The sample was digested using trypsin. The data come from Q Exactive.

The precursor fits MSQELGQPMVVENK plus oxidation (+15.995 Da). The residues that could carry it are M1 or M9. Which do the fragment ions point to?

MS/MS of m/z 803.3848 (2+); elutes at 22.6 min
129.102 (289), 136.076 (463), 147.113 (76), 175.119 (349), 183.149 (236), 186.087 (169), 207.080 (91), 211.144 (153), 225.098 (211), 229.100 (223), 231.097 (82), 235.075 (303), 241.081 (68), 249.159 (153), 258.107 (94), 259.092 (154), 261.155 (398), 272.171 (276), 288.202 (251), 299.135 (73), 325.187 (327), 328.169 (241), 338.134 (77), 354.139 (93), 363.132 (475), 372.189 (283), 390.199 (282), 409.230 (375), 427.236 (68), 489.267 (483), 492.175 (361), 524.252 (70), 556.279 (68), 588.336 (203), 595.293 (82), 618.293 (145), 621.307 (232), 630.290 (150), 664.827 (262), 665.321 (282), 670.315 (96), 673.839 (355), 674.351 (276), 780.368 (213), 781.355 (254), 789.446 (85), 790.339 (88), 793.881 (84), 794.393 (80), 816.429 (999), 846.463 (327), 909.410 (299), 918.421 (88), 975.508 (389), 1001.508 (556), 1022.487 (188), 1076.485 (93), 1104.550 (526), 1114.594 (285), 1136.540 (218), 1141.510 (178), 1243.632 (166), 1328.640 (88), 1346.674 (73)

Judged by b3 at 363.132, y7 at 816.429 and y9 at 1001.508, the fit is to M1 and not to M9. The modification resides on M1; written in full, M(ox)SQELGQPMVVENK.

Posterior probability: 99%
Labelled peaks:
ion	m/z
y7	816.429
y9	1001.508
y4	489.267
b3	363.132
y2	261.155
b4	492.175
b2	235.075
y1-H2O	129.102
y10	1114.594
y3-H2O	372.189
y3	390.199
PMV internal	328.169
y5	588.336
y11	1243.632
a2	207.080
b7	790.339
y1	147.113
b3-CH4SO	299.135
PMVV internal	427.236
PMVVE internal	556.279